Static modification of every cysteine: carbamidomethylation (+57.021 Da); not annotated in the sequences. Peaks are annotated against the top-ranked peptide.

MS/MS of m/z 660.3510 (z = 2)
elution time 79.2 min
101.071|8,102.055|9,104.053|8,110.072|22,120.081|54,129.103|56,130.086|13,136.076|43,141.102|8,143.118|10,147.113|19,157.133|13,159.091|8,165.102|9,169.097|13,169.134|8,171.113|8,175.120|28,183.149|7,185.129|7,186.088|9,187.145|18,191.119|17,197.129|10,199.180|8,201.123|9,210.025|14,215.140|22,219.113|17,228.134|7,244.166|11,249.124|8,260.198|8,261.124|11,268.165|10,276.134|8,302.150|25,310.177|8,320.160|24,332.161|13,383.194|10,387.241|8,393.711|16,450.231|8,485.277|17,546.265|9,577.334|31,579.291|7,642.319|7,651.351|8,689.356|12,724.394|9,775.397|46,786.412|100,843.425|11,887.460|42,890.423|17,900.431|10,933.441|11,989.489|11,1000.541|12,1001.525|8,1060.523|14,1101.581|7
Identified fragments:
y1 +R 175.120
y6 689.356
y7 +P 786.412
y7²⁺ 393.711
y8 +T 887.460
y9 +I 1000.541
y10 +T 1101.581
b2 +AF 219.113
b3 +T 320.160
b8 775.397
b3-H2O 302.150
a2 191.119
p-H2O²⁺ 651.351
Q immonium 101.071
E immonium 102.055
F immonium 120.081
Top hit: AFTITPGSEQIR
Confidence: near certain, 99%
Alternatives: n/a
Formula: C58H94N16O19; Precursor error: -0.5 ppm; Intensity explained: 41%; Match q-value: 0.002; Precursor neutral mass: 1318.687 Da; Peptide ends: one end was not made by the enzyme; Residues whose order the peaks leave open: A1-F2, G7-S8, E9-I11

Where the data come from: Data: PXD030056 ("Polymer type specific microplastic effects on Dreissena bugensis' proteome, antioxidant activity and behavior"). This one is from Dreissena rostriformis bugensis. Recorded for this sample: material: digestive gland. Protein cleavage by trypsin. Instrument used: Q Exactive HF-X.